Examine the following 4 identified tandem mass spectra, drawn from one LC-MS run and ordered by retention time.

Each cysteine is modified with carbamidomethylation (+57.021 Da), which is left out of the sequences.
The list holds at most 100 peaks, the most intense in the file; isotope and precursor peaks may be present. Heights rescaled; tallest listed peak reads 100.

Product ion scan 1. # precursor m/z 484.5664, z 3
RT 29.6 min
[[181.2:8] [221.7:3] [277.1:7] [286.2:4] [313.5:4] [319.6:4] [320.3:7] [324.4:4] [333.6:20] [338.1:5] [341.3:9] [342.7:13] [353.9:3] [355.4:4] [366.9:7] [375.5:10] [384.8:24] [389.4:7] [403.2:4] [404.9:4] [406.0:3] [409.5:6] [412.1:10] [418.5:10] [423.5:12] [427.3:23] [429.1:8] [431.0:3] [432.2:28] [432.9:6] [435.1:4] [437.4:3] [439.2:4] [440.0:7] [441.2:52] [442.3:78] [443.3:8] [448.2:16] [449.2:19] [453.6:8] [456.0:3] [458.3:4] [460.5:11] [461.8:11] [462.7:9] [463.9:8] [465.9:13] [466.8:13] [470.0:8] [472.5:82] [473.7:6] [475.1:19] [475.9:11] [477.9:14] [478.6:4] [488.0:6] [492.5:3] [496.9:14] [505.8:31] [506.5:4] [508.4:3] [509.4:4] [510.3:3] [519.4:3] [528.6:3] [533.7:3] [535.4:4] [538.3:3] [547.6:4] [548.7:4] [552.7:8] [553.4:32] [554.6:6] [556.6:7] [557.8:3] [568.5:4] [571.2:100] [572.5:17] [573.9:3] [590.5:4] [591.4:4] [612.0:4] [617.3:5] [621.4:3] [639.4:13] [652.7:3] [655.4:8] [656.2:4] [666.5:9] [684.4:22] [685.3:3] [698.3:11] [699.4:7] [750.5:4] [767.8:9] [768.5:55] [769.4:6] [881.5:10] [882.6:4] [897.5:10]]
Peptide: ISHATEELETCR[Label:13C(6)] (almost certain)
Peak labels:
571.2  y4
442.3  y3
768.5  b7
441.2  b8++
505.8  b9++
432.2  b8-H2O++
384.8  b7++
684.4  y5
496.9  b9-H2O++
639.4  b6
881.5  b8
341.3  y2
443.3  y3 iso1
181.2  y1
769.4  b7 iso1
882.6  b8 iso1
685.3  y5 iso1

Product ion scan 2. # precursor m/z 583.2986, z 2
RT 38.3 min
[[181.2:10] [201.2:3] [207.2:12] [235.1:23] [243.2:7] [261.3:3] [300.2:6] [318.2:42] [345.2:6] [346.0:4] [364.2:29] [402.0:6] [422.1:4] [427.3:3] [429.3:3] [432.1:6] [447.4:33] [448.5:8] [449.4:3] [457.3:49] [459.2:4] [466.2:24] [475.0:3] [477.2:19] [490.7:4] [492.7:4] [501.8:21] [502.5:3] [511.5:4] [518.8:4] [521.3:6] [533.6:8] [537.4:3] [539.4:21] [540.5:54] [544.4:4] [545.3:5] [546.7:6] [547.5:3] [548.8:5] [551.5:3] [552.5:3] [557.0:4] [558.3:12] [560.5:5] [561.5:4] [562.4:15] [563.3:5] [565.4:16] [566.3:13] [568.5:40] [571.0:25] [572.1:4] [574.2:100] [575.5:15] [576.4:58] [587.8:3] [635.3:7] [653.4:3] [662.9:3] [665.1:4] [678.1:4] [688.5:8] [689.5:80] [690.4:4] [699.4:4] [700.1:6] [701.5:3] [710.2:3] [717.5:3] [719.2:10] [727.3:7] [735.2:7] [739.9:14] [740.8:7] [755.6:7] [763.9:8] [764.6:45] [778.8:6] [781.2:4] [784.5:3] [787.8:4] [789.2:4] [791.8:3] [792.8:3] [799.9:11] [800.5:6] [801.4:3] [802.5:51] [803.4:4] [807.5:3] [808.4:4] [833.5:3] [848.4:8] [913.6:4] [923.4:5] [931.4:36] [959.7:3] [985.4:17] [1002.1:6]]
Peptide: YAELLEEHR[Label:13C(6)] (almost certain)
Peak labels:
574.2  precursor-H2O++
689.5  y5
576.4  y4
802.5  y6
318.2  y2
931.4  y7
447.4  y3
364.2  b3
466.2  y7++
235.1  b2
501.8  y8++
477.2  b4
985.4  b8
562.4  a5
207.2  a2
558.3  y4-H2O
719.2  b6
181.2  y1
848.4  b7
448.5  y3 iso1
300.2  y2-H2O
459.2  b4-H2O
913.6  y7-H2O
690.4  y5 iso1
803.4  y6 iso1
701.5  b6-H2O
784.5  y6-H2O

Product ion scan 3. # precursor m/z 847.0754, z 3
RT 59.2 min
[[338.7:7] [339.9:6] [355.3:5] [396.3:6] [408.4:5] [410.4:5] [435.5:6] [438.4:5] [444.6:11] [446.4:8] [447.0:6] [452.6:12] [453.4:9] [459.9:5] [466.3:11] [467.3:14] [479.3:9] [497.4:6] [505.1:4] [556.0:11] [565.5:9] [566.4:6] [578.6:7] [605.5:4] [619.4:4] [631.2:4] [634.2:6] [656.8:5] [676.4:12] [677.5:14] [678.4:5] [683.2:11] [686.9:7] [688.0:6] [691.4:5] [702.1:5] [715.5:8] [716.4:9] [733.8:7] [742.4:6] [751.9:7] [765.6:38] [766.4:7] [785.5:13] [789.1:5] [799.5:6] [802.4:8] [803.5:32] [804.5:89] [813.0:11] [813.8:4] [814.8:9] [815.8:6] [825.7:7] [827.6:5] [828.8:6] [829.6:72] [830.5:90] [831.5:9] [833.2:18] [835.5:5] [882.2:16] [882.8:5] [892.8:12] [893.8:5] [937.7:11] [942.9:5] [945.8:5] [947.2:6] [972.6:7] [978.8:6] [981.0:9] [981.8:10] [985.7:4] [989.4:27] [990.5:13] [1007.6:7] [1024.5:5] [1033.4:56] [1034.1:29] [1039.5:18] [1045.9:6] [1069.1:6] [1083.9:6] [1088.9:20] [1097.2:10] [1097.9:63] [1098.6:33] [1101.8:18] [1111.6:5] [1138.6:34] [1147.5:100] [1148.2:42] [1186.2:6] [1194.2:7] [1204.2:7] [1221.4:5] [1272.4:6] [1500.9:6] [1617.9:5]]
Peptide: VFVESSETVDHQAAFTDSHLWK[Label:13C(6)] (almost certain)
Peak labels:
1147.5  y20++
1097.9  y19++
1033.4  y18++
989.4  y17++
1088.9  y19-H2O++
1039.5  y8
452.6  y3
676.4  y5
892.8  y7
556.0  y9++
1194.2  b21++
978.8  b9
1500.9  b14
893.8  y7 iso1

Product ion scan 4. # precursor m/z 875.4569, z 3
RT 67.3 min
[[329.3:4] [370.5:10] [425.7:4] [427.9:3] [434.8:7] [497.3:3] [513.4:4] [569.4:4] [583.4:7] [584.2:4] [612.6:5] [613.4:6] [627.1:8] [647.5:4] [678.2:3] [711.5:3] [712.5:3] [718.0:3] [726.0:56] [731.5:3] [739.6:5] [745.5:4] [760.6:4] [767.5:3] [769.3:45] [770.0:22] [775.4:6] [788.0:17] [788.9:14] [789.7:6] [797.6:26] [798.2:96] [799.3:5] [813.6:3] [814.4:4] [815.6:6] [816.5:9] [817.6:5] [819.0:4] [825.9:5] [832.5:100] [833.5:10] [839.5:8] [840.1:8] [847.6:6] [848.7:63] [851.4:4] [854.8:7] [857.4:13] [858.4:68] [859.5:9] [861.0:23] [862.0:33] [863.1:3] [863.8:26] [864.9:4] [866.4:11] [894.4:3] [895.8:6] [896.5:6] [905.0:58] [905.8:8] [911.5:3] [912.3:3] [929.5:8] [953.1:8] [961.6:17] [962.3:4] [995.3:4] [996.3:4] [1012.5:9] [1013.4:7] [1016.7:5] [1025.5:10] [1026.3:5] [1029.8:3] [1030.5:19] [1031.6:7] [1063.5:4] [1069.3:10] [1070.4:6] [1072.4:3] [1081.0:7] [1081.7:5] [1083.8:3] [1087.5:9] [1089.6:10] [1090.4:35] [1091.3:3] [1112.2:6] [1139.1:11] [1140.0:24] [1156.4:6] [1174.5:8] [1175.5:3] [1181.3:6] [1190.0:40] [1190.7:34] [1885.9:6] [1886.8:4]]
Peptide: NMTVEQLLTGSPTSPTVEPEK[Label:13C(6)]PTR[Label:13C(6)] (almost certain)
Peak labels:
798.2  y15++
848.7  y16++
905.0  y17++
726.0  y13++
769.3  y14++
1190.0  y22++
1090.4  y20++
1140.0  y21++
1030.5  b9
788.0  y22-H2O+++
961.6  y18++
1025.5  y19++
370.5  y6++
1087.5  b10
816.5  b7
1012.5  b9-H2O
839.5  y16-H2O++
1174.5  b11
929.5  b8
583.4  y10++
1031.6  b9 iso1
434.8  y7++
1885.9  b18
739.6  y6
817.6  b7 iso1
1886.8  b18 iso1
513.4  y4
911.5  b8-H2O
1175.5  b11 iso1

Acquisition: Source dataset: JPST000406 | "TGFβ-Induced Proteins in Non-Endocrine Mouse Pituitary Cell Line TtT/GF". The sample material stems from Mus musculus. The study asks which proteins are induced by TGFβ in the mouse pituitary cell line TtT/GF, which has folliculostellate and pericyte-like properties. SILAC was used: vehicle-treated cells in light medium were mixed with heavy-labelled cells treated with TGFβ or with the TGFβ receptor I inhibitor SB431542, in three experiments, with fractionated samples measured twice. The sample: strain: TtT/GF; material: cultured cells; silac mix: vehicle (light) and TGFβ (heavy); fraction: fraction 5. Digest: trypsin. Measured on LTQ Orbitrap. Fragment m/z values are accurate only to about 0.5.